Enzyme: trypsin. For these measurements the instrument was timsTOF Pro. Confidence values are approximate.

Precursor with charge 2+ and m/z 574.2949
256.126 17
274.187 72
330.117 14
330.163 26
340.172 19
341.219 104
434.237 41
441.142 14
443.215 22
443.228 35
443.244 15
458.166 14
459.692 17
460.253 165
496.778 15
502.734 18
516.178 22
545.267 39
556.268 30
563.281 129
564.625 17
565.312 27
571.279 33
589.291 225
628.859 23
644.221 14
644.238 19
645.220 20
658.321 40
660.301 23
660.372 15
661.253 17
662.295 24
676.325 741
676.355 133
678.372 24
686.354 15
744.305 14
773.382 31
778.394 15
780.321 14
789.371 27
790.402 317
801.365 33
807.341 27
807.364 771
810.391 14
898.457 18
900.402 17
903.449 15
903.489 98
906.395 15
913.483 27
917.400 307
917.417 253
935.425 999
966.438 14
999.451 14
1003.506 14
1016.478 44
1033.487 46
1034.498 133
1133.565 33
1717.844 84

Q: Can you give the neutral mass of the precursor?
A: The m/z less the proton mass (1.00728), all multiplied by 2, is 1146.575 Da.

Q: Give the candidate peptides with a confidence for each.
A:
- IVQMSEGEVR (prob. 99%)

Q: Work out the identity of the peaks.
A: 274.187 = y2; 341.219 = b3; 443.228 = y4-NH3; 460.253 = y4; 571.279 = y5-H2O; 589.291 = y5; 658.321 = y6-H2O; 676.325 = y6; 807.364 = y7; 917.417 = y8-H2O; 935.425 = y8; 1016.478 = y9-H2O; 1034.498 = y9

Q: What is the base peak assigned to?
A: m/z 935.425, ion y8, the last 8 residues (QMSEGEVR), charge 1+.

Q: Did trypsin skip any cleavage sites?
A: The peptide contains none.